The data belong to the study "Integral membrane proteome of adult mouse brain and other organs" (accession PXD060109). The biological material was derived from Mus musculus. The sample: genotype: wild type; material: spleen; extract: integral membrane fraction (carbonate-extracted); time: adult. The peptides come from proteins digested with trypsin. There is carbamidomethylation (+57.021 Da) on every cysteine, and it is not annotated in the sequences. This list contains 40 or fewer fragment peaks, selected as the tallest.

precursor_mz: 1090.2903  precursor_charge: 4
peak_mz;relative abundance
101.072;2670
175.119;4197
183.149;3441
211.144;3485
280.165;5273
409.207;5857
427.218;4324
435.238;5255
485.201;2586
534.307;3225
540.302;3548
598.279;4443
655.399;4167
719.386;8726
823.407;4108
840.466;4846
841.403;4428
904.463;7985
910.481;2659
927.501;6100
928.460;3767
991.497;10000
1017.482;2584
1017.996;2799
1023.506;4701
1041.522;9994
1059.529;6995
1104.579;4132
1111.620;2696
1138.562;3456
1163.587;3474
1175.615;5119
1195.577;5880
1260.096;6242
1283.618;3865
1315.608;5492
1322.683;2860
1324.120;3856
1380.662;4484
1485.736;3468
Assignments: 101.07 [immonium Q], 175.12 [y1], 183.15 [internal LP-CO], 211.14 [internal LP], 427.22 [internal PLSE], 435.24 [y3], 485.20 [b6-H2O], 534.31 [y4], 540.30 [internal PLSEL], 598.28 [b7-H2O], 719.39 [y6], 823.41 [y14 2+], 840.47 [y8-CH4SO], 841.40 [b10-H2O], 904.46 [y8], 927.50 [y9-CH4SO], 928.46 [y16-H2O 2+], 991.50 [y9], 1017.48 [y17 2+], 1041.52 [b12-H2O], 1059.53 [b12], 1104.58 [y10], 1111.62 [y11-CH4SO], 1138.56 [b13-H2O], 1175.62 [y11], 1195.58 [y20 2+], 1260.10 [y21 2+], 1315.61 [y22-NH3 2+], 1322.68 [y12], 1324.12 [y22 2+], 1380.66 [y23 2+], 1485.74 [b16]
Best match: GEGTGTLGSVSLPLSELLQEDQLCLDHWFALSGQGQVLM(+15.99)R
Confidence in the match: fairly confident
Modified residues: oxidation on M39
Formula: C189H301N51O63S2
Mass error: -0.9 ppm
Explained intensity: 82%
Cleavages seen: 17 of 39
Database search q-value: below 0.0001
Protein: Extended synaptotagmin-1 (Esyt1, Q3U7R1)
Protein's organism: Mus musculus
Measured neutral mass: 4357.132 Da
Stretches of unproven order: G1-L12, P13-E16, D21-L23, C24-D26, H27-W28, G33-Q34, G35-Q36, L38-M39